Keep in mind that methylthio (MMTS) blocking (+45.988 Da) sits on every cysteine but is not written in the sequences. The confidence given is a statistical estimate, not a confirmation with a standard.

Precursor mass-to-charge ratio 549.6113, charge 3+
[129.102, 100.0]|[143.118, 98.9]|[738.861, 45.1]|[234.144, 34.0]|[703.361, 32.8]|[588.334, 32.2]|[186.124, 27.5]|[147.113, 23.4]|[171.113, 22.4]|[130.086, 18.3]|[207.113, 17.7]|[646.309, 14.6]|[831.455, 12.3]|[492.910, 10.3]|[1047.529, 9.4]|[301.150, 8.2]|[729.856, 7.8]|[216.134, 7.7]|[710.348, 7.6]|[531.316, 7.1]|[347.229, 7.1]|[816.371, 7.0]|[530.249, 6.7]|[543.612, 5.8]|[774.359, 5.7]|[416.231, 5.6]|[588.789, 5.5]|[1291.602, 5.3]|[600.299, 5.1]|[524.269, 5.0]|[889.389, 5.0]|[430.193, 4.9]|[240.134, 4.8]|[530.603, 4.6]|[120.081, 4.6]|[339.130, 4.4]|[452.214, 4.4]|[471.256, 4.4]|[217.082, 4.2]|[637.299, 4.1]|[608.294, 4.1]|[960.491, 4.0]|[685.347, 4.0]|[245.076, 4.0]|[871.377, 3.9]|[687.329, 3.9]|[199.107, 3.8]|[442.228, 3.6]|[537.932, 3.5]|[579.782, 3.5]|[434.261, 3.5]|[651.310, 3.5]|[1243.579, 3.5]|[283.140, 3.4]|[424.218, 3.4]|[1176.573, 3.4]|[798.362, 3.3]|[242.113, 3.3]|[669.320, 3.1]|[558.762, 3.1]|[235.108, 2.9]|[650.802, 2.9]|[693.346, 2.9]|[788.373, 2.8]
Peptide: GLGKDESEKDGPSLSK
Confidence: 99%
Modified residues: none | Formula: C68H115N19O28 | Theoretical neutral mass: 1645.8159 Da | Mass error: -2.3 ppm | Share of listed intensity explained: 88% | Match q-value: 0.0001 | Observed mass: 1645.812 Da | Order not fixed by the main ion series: none
Peak identities: 147.11 -> y1 | 234.14 -> y2 | 347.23 -> y3 | 434.26 -> y4 | 531.32 -> y5 | 588.33 -> y6 | 703.36 -> y7 | 831.46 -> y8 | 416.23 -> y8^2 | 960.49 -> y9 | 1047.53 -> y10 | 524.27 -> y10^2 | 1176.57 -> y11 | 588.79 -> y11^2 | 1291.60 -> y12 | 646.31 -> y12^2 | 710.35 -> y13^2 | 738.86 -> y14^2 | 492.91 -> y14^3 | 530.60 -> y15^3 | 171.11 -> b2 | 471.26 -> b5 | 600.30 -> b6 | 687.33 -> b7 | 816.37 -> b8 | 530.25 -> b10^2 | 558.76 -> b11^2 | 650.80 -> b13^2 | 129.10 -> y1-H2O | 130.09 -> y1-NH3 | 216.13 -> y2-H2O | 685.35 -> y7-H2O | 579.78 -> y11-H2O^2 | 637.30 -> y12-H2O^2 | 729.86 -> y14-H2O^2 | 669.32 -> b7-H2O | 798.36 -> b8-H2O | 143.12 -> a2 | 788.37 -> a8 | 543.61 -> precursor-H2O^3 | 186.12 -> internal GK | 217.08 -> internal ES | 242.11 -> internal GPS | 245.08 -> internal DE | 301.15 -> internal GKD | 430.19 -> internal GKDE

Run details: Sample organism: Marchantia polymorpha. Proteins were cut into peptides with trypsin. Setup: Orbitrap Exploris 480, HCD.